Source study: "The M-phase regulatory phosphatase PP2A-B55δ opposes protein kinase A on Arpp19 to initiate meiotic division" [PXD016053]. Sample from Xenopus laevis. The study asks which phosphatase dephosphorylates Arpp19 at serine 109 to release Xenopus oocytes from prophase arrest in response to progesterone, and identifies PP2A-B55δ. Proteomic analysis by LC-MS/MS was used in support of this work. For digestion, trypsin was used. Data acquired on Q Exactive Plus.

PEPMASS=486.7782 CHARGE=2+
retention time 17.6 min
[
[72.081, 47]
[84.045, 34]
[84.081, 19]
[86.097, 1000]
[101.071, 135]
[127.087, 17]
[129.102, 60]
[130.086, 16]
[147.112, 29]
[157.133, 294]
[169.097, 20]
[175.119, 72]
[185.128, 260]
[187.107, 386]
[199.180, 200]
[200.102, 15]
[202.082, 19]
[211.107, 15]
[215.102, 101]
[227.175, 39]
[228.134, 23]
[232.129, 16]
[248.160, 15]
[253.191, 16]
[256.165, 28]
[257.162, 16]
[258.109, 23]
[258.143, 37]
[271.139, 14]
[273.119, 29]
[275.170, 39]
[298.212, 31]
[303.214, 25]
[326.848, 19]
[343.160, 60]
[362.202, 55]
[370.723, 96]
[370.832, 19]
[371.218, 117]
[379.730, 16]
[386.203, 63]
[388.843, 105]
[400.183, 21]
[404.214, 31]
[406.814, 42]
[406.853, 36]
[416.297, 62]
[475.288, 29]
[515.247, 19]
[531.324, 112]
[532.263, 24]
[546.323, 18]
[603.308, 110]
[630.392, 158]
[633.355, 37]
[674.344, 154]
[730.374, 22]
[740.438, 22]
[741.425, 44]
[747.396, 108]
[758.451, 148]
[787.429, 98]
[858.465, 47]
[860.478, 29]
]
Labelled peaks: y1 +R (175.119); y2 +K (303.214); y3 +I (416.297); y4 +D (531.324); y5 +V (630.392); y6 +Q (758.451); y6++ (379.730); b2 +DV (215.102); b3 +Q (343.160); y4-H2O++ (257.162); y6-H2O (740.438); y6-NH3 (741.425); y6-H2O++ (370.723); y6-NH3++ (371.218); a2 (187.107); int(VQ) (228.134); immonium V (72.081); immonium Q-NH3 (84.045); immonium K-NH3 (84.081); immonium L/I (86.097); immonium Q (101.071)
Best match: DVQVDIKR - 0.99
PTMs: none; Chemical formula: C41H73N13O14; Calculated monoisotopic mass: 971.5400 Da; Error: +1.9 ppm; Matched intensity: 54%; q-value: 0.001; Stretches of unproven order: D1-V2
Probable co-eluting peptide: LALAAQEQK (2+, m/z 486.28): y1 (147.112); b2 (185.128); y2 (275.170); b3 (298.212); y3 (404.214); y5 (603.308); y6 (674.344); y7 (787.429); y8 (858.465)